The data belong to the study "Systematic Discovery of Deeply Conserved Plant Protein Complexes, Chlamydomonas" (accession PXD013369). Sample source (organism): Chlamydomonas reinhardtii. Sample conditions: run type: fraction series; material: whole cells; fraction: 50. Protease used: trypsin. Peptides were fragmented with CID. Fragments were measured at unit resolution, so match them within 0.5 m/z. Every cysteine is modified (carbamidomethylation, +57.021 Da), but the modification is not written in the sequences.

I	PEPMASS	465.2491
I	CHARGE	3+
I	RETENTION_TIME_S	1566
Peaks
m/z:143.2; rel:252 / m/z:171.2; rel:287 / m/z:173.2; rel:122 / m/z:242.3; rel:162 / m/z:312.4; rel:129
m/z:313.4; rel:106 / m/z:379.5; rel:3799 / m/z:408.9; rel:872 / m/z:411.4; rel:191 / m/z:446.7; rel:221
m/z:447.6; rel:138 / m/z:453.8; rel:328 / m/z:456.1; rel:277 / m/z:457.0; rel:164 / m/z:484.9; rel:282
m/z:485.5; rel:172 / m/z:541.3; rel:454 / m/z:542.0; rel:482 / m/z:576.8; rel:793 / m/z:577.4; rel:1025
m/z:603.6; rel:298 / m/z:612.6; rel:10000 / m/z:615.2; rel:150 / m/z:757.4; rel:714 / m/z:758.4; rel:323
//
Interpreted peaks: 143.2 [a2], 171.2 [b2], 242.3 [b3], 408.9 [y11^3], 446.7 [y12^3], 484.9 [y8^2], 576.8 [y10^2], 603.6 [y11-H2O^2], 612.6 [y11^2]
Possible identities:
1) GLAALHSEGFVHR (very strong)
Modifications: none | Theoretical neutral mass: 1392.7262 Da | Error: -0.5 ppm | Explained intensity: 61% | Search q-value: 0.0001 | Order taken from the database: A4-L5, H6-R13